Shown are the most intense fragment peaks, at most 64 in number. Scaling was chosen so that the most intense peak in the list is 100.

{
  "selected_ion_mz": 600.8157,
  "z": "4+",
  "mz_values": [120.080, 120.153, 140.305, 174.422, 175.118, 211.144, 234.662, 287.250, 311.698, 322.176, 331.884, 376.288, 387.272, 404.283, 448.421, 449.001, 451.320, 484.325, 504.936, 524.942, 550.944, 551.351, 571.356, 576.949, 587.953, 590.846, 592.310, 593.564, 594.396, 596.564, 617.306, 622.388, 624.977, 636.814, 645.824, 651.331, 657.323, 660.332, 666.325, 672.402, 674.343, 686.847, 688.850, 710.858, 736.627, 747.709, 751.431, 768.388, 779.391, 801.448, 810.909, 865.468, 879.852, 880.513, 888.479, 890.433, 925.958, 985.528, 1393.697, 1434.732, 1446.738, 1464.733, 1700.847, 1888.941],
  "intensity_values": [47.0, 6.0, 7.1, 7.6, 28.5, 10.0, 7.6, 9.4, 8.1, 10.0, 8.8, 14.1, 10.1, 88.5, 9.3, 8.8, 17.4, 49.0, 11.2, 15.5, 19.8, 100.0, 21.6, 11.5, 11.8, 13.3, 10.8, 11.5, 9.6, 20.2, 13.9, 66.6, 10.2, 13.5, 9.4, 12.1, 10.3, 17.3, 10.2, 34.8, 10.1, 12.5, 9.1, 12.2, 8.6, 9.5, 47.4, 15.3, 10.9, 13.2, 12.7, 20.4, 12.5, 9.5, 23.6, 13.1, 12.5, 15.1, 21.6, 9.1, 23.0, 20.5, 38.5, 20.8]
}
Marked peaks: -
Putative IDs: not identified

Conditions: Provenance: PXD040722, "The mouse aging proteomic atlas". The sample was prepared from Mus musculus. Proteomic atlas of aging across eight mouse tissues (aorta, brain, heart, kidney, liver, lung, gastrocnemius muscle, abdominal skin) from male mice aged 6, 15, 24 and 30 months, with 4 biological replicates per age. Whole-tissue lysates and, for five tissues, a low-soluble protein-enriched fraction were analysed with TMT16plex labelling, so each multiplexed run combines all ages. Experimental condition: strain: C57BL/6J; genotype: wild type; mixed in run: ages 6, 15, 24 and 30 months. Digestion of the proteins employed trypsin. Acquired on Orbitrap Fusion Lumos.